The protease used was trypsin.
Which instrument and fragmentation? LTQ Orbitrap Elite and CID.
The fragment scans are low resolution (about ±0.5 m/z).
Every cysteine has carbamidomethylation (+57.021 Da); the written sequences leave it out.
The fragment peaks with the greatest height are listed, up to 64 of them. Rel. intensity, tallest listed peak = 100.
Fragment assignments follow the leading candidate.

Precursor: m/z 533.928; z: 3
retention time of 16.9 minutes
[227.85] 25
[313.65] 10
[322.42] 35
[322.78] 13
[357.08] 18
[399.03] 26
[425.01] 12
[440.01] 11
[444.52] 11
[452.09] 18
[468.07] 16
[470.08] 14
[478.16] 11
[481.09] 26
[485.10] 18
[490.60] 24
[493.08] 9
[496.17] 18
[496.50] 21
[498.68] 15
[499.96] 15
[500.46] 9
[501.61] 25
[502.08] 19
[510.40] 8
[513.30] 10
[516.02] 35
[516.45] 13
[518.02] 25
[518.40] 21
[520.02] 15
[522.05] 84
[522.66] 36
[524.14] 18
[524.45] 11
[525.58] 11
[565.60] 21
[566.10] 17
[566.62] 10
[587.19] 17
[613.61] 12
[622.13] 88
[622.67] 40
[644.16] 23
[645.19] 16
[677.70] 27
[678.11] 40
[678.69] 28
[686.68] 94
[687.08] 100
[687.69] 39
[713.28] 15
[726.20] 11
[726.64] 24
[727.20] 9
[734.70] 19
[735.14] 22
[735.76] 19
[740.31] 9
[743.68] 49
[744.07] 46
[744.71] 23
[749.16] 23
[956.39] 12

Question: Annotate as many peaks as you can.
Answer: 357.08 b3, 399.03 y3, 470.08 b4, 499.96 y4, 501.61 y9(2+), 565.60 y10(2+), 587.19 y5, 622.13 y11(2+), 644.16 y6, 687.08 y12(2+), 713.28 b6 or b13(2+), 743.68 y13(2+), 956.39 b8

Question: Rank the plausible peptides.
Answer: LNEIKDNEGSTHSR (prob. 99%)

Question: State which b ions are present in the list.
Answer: b3, b4 and b8.

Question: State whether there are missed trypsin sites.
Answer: 1, after K5.